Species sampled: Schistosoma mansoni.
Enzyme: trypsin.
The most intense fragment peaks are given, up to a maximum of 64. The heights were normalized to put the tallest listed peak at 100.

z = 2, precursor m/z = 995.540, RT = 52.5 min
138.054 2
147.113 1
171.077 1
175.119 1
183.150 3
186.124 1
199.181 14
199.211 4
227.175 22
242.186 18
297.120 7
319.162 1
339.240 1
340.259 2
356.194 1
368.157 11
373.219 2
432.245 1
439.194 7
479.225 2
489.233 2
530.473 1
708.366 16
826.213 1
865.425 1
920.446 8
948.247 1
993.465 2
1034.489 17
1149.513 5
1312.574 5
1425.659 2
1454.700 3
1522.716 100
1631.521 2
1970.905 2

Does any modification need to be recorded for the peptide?
No, nothing to report.

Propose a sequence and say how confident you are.
IILKPIYDNPDSTFPTR (confidence 99%)

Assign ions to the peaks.
y1 (175.119) | a2 (199.181) | b2 (227.175) | LK internal (242.186) | LKP internal (339.240) | b3 (340.259) | y3-NH3 (356.194) | y3 (373.219) | PIYD internal (489.233) | y6 (708.366) | y8 (920.446) | y9 (1034.489) | y10 (1149.513) | y11 (1312.574) | y12 (1425.659) | y13 (1522.716)

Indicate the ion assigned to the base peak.
m/z 1522.716 is labelled y13, which refers to the last 13 residues (PIYDNPDSTFPTR), charge 1+.

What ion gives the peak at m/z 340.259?
Assignment for m/z 340.259: b3, i.e. the first 3 residues (IIL), charge 1+.

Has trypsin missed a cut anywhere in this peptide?
Missed sites: 0.